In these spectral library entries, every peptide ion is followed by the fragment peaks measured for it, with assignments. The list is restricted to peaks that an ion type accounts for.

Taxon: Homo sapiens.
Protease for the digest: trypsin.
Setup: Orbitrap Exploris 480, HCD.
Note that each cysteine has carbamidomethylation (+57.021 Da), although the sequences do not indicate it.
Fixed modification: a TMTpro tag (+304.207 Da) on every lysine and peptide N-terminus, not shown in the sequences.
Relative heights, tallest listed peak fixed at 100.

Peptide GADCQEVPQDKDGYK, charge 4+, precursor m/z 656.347
136.0757 38 imm(Y)
305.2145 33 tag ion
362.2359 19 b1
433.2729 59 b2
451.3200 45 y1
520.2961 12 y8+++
548.3000 100 b3
609.8698 13 y5++
667.3835 17 y6++
671.4044 24 y3
680.3346 9 a4
708.3309 41 b4
779.9397 70 y8++
786.4350 8 y4
808.3984 10 a5
836.3896 27 b5
888.4722 14 int PQDKD
937.4347 10 a6
965.4315 44 b6
Reliability: 0.99

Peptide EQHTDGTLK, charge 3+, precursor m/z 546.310
110.0713 100 imm(H)
189.0870 2 int TD-CO
217.0818 5 int TD
221.1033 4 int HT-H2O
239.1140 2 int HT
266.1248 2 int QH
274.1035 2 int TDG
305.2145 11 tag ion
350.1908 12 b3++
354.1410 2 int HTD
391.7093 4 b4-H2O++
400.7144 7 b4++
406.2623 4 a1
434.2569 30 b1
449.2231 5 b5-H2O++
451.3199 33 y1
458.2280 9 b5++
477.7336 3 b6-H2O++
486.7388 6 b6++
528.2581 8 b7-H2O++
529.3031 3 y7-H2O++
534.3215 11 a2
562.3156 60 b2
564.4041 16 y2
665.4519 5 y3
671.3801 5 a3
699.3751 6 b3
722.4735 14 y4
837.5004 10 y5
915.4492 2 b5
938.5437 5 y6
Reliability: 0.99

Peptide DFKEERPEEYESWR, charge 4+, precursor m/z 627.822
112.0869 22 imm(R-NH3)
120.0808 25 imm(F)
136.0757 75 imm(Y)
157.1084 7 y1-H2O
158.0924 25 y1-NH3
159.0916 65 imm(W)
175.1189 100 y1
227.1028 8 int PE
246.1235 9 int SW-CO
274.1186 9 int SW
305.2144 26 tag ion
344.1728 10 y2-NH3
361.1979 11 y2
420.2411 20 b1
448.2303 39 y3
500.3092 16 b3++
564.8312 17 b4++
577.2733 8 y4
690.8129 34 y10++
697.0157 10 y13+++
740.3359 27 y5
869.3773 24 y6
998.4172 7 y7
1095.4750 59 y8
Reliability: 0.99